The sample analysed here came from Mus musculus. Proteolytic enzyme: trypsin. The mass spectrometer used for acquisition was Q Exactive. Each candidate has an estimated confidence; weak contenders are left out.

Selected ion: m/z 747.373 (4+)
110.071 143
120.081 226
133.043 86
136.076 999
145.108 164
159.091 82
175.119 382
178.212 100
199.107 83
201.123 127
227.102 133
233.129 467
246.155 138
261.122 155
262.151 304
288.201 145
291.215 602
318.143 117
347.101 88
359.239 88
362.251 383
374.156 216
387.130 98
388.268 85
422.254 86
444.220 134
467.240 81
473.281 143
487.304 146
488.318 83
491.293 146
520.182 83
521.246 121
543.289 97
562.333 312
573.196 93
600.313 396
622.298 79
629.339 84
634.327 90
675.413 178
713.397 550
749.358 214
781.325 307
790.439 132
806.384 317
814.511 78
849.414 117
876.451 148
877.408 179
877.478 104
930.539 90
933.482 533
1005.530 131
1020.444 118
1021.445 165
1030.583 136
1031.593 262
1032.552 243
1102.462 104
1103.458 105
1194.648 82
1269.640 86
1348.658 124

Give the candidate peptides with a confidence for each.
(+144.10)-SPDVGLYGVIPEC(+57.02)GETYQSDLAEAK(+144.10) - 99%

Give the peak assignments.
133.043,immonium C(cam)
136.076,immonium Y
145.108,whole tag
199.107,int(PE-28)
227.102,int(PE)
246.155,y3^2
291.215,y1
347.101,int(EC(+57.02)G)
362.251,y2
387.130,int(PEC(+57.02))
444.220,b3
473.281,y3-18
491.293,y3
543.289,b4
562.333,y4
573.196,int(PEC(+57.02)GE)
600.313,b5
675.413,y5
713.397,b6
790.439,y6
876.451,b7
877.478,y7
933.482,b8
1005.530,y8
1032.552,b9
1269.640,y10

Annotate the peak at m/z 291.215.
m/z 291.215 is labelled y1, which refers to the last residue (K), charge 1+.